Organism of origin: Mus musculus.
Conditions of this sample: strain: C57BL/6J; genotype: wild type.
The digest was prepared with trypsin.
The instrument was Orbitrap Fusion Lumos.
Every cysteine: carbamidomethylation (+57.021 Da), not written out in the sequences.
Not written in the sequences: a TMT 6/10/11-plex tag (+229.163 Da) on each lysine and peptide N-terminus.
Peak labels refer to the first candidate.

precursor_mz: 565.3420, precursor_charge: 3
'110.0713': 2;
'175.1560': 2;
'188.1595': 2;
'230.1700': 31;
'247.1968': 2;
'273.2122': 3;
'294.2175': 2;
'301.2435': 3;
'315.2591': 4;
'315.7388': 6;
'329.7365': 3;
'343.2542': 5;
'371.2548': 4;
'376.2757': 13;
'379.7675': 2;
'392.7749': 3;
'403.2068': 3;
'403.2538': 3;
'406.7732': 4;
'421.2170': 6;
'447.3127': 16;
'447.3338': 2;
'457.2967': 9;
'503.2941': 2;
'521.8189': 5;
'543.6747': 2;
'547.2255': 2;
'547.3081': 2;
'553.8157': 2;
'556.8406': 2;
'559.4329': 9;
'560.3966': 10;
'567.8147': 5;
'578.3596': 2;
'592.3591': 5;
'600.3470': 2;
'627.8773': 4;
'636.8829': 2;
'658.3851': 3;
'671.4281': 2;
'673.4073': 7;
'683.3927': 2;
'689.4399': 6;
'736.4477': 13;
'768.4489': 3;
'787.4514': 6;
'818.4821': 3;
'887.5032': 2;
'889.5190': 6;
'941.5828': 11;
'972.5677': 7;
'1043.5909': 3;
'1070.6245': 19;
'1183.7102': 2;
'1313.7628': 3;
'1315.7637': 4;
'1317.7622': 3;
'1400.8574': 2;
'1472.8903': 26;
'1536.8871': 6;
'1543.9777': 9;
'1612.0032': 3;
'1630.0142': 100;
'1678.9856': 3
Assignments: 230.1700 cleaved tag, 294.2175 b1^2+, 329.7365 b2^2+, 376.2757 y1, 403.2538 b3^2+, 447.3127 y2, 503.2941 b5^2+, 559.4329 a1, 560.3966 y3, 567.8147 b6^2+, 671.4281 y4-18, 689.4399 y4, 818.4821 y5, 889.5190 y6, 941.5828 b5-64, 1043.5909 y8-64, 1070.6245 b6-64, 1183.7102 b7-64
ID: KAM[Oxidation]AEELAK
Probability correct: 99%
Modified residues: oxidation on M3
Calculated mass: 1693.0053 Da
Explained intensity: 33%
Protein's organism: Mus musculus
Observed mass: 1693.004 Da
Order not fixed by the main ion series: none